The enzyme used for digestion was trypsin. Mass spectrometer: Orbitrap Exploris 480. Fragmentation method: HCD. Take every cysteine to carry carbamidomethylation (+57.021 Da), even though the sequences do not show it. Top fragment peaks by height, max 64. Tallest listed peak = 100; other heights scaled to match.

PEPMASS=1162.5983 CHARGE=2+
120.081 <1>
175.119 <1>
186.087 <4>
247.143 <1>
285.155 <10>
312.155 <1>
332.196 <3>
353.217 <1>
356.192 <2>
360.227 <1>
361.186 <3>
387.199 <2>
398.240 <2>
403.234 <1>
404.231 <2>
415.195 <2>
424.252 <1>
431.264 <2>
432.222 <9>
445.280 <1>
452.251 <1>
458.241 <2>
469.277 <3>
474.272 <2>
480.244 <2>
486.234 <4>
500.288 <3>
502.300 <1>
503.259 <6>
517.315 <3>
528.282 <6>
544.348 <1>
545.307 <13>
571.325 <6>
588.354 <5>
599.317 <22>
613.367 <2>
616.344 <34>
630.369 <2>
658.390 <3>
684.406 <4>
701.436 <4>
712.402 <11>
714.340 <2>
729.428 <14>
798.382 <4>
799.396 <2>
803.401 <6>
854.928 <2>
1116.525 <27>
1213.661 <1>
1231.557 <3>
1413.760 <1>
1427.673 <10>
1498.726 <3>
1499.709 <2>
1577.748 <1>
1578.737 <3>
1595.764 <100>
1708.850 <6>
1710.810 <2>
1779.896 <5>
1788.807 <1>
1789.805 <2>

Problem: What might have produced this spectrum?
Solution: ANVFIAIPAPVDPTDADNQSLR (confidence 98%)

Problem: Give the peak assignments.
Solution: {"175.12": "y1", "803.40": "y7", "1116.53": "y10", "1231.56": "y11", "1427.67": "y13", "714.34": "y13(2+)", "1595.76": "y15", "798.38": "y15(2+)", "1708.85": "y16", "854.93": "y16(2+)", "1779.90": "y17", "186.09": "b2", "285.16": "b3", "432.22": "b4", "545.31": "b5", "616.34": "b6", "729.43": "b7", "1577.75": "y15-18", "1578.74": "y15-17", "415.20": "b4-17", "528.28": "b5-17", "599.32": "b6-17", "712.40": "b7-17", "404.23": "a4", "517.32": "a5", "588.35": "a6", "701.44": "a7", "247.14": "int. VF", "312.16": "int. PVD", "332.20": "int. FIA", "353.22": "int. AIPA", "360.23": "int. VFI", "361.19": "int. NVF", "431.26": "int. VFIA", "445.28": "int. FIAI", "474.27": "int. NVFI", "480.24": "int. PAPVD", "120.08": "imm F"}

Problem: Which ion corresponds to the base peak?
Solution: Identity of m/z 1595.764: y15 - the last 15 residues (PAPVDPTDADNQSLR), charge 1+.

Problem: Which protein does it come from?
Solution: Transmembrane protein (RL3580, Q1MDA8, Rhizobium johnstonii), residues 191 to 212 (not unique: other genes encoding it, 1).

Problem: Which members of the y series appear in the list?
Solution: y1, y7, y10, y11, y13, y15, y16 and y17.